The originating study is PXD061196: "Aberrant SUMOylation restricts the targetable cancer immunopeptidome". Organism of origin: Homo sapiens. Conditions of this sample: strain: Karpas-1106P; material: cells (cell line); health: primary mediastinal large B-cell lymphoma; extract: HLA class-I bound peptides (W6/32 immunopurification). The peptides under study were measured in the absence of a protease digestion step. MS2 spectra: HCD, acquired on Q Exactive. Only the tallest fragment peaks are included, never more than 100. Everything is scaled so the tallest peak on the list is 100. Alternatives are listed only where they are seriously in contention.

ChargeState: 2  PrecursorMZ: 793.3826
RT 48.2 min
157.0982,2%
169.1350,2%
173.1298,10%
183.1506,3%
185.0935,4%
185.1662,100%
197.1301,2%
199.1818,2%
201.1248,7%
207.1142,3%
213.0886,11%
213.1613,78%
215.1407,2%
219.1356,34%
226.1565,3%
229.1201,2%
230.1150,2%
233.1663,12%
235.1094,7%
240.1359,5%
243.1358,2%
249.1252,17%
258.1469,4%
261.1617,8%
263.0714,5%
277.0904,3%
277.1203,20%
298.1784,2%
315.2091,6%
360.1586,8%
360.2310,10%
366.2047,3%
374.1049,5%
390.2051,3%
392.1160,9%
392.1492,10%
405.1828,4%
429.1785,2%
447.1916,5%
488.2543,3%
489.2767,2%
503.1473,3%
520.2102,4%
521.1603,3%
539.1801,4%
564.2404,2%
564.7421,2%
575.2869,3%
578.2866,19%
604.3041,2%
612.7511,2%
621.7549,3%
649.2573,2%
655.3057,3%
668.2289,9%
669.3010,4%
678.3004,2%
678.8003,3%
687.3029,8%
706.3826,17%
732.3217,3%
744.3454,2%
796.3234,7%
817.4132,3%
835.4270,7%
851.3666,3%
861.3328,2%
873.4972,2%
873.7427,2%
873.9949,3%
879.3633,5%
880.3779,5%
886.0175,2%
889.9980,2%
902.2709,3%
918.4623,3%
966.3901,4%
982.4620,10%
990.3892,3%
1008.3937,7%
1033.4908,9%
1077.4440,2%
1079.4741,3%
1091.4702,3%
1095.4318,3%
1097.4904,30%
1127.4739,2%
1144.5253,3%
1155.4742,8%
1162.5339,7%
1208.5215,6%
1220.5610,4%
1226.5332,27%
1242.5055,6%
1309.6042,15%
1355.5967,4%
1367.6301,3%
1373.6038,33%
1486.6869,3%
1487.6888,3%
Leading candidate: VLFEDM[Oxidation]EKPDFSL [99%]
Mods: oxidation on M6
Elemental formula: C72H108N14O24S
Precursor error: +7.9 ppm
Cleavages seen: 10 of 12
Protein match: Mediator of RNA polymerase II transcription subunit 12 (MED12, Q93074)
Taxon: Homo sapiens
Residues whose order the peaks leave open: P9-D10, S12-L13
Fragment ions:
y2 +SL: 219.1356
y3 +F: 366.2047
y5 +PD: 578.2866
y6 +K: 706.3826
y7 +E: 835.4270
y8 +M[Oxidation]: 982.4620
y9 +D: 1097.4904
y10 +E: 1226.5332
y11 +F: 1373.6038
y11++: 687.3029
y12 +L: 1486.6869
b2 +VL: 213.1613
b3 +F: 360.2310
b4 +E: 489.2767
b5 +D: 604.3041
b7 +M[Oxidation]E: 880.3779
b10 +KPD: 1220.5610
b11 +F: 1367.6301
y2-H2O: 201.1248
y7-H2O: 817.4132
y8-CH4SO: 918.4623
y9-CH4SO: 1033.4908
y9-H2O: 1079.4741
y10-CH4SO: 1162.5339
y10-H2O: 1208.5215
y11-CH4SO: 1309.6042
y11-H2O: 1355.5967
y11-CH4SO++: 655.3057
y11-H2O++: 678.3004
a2: 185.1662
int PD-CO: 185.0935
int FS-CO: 207.1142
int PD: 213.0886
int KP: 226.1565
int LF-CO: 233.1663
int FS: 235.1094
int EK-H2O: 240.1359
int FE-CO: 249.1252
int EK: 258.1469
int LF: 261.1617
int DM[Oxidation]: 263.0714
int FE: 277.1203
int PDF: 360.1586
int EDM[Oxidation]-H2O: 374.1049
int LFE: 390.2051
int EDM[Oxidation]: 392.1160
int FED: 392.1492
int M[Oxidation]EK: 405.1828
int PDFS: 447.1916
int KPDF: 488.2543
int DM[Oxidation]EK: 520.2102
int EDM[Oxidation]E: 521.1603
y11-H2O++ iso1: 678.8003
y12 iso1: 1487.6888